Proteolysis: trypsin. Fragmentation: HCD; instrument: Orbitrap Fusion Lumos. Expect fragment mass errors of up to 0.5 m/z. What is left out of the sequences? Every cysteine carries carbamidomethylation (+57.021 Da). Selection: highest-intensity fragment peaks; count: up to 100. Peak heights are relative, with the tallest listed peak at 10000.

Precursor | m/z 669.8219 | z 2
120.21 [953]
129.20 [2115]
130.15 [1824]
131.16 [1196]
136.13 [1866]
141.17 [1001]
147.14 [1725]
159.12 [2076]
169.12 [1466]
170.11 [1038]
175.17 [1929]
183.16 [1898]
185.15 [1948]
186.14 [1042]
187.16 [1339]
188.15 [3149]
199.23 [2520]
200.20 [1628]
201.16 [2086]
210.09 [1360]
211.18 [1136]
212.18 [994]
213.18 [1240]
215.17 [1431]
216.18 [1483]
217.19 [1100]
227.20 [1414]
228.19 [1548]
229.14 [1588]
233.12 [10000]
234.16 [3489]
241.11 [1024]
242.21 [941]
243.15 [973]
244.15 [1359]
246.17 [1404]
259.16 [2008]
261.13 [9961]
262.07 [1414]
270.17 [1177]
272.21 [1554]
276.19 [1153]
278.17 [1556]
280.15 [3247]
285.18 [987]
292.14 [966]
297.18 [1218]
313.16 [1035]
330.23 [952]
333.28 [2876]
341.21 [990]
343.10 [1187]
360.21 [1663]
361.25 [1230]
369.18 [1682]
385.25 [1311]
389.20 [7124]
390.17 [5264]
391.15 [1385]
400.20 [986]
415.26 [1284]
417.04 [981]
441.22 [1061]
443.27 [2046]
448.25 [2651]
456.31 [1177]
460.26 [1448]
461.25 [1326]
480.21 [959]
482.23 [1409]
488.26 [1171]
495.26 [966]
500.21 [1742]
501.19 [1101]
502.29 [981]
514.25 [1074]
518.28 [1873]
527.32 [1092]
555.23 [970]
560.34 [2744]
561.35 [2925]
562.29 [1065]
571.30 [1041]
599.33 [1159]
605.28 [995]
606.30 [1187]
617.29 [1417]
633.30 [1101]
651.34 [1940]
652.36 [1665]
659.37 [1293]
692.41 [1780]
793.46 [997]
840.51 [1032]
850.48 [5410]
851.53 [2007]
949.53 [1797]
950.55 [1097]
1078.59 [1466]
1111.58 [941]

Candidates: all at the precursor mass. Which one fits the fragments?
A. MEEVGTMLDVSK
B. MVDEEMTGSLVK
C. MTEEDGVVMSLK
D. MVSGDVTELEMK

Option A.

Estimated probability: 0.99
Explained peaks:
147.14,y1
216.18,y2-18
233.12,a2
243.15,b2-18
261.13,b2
333.28,y3
448.25,y4
518.28,a5
561.35,y5
562.29,y5+i
692.41,y6
793.46,y7
850.48,y8
851.53,y8+i
949.53,y9
950.55,y9+i
1078.59,y10